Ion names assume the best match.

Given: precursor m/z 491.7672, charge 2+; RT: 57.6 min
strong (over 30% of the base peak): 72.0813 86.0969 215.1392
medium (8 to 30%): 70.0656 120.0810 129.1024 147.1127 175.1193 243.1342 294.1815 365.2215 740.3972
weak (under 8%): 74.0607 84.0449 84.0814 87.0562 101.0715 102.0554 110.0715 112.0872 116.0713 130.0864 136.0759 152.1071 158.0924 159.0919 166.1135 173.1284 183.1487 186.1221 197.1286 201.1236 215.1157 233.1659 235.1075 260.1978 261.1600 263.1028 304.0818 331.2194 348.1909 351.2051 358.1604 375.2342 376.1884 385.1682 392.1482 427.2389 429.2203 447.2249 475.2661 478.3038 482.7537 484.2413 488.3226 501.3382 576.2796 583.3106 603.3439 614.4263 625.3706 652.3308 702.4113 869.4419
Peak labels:
- y1 +K, 147.1127
- y2 +F, 294.1815
- y3 +A, 365.2215
- y4 +I, 478.3038
- y5 +F, 625.3706
- y6 +D, 740.3972
- y7 +E, 869.4419
- b2 +LE, 243.1342
- b3 +D, 358.1604
- y1-H2O, 129.1024
- y1-NH3, 130.0864
- y3-NH3, 348.1909
- a2, 215.1392
- internal FI-CO, 233.1659
- internal DF-CO, 235.1075
- internal FI, 261.1600
- internal DF, 263.1028
- internal DFI, 376.1884
- internal EDF, 392.1482
- internal DFIA, 447.2249
- E-H2O immonium, 84.0449
- K-NH3 immonium, 84.0814
- L/I immonium, 86.0969
- E immonium, 102.0554
- F immonium, 120.0810
Peptide call: LEDFIAFK - firm, 99%
Mods: none; Chemical formula: C48H71N9O13; Calculated monoisotopic mass: 981.5171 Da; Precursor mass error: +2.8 ppm; Explained intensity: 64%; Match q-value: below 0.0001; Protein: Amidophosphoribosyltransferase (SAMN05192540_0989, A0A1H4KL89); Position in protein: 507-514; Precursor neutral mass: 981.520 Da; Order not fixed by the main ion series: none
Probable second peptide in the scan: VPTADVSVVDLTVR, charge 3, m/z 490.95; its peaks: y1 175.1193, b2 197.1286, y3 375.2342, b5 484.2413, y4 488.3226, b6 583.3106, y5 603.3439, y6 702.4113

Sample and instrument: Sampled organism(s): Maribacter sp. MAR_2009_72. The study asks how particle-associated Maribacter strains degrade laminarin without a canonical polysaccharide utilization locus. Maribacter sp. MAR_2009_72 was grown on limiting casamino acids alone or with added laminarin, glucose or galactose, in triplicate cultures, and whole-cell proteomes were compared. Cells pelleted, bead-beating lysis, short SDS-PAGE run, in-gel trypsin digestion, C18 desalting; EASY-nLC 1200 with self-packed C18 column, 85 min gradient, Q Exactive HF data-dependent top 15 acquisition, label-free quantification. Sample conditions: strain: MAR_2009_72 (DSM 29384); material: cells; medium: HaHa_100V with 0.3 g/L casamino acids; treatment: galactose; dose: 2 g/L; time: harvest at OD600 0.25. Protease used: trypsin. Spectra were acquired by HCD fragmentation; the instrument was Q Exactive HF.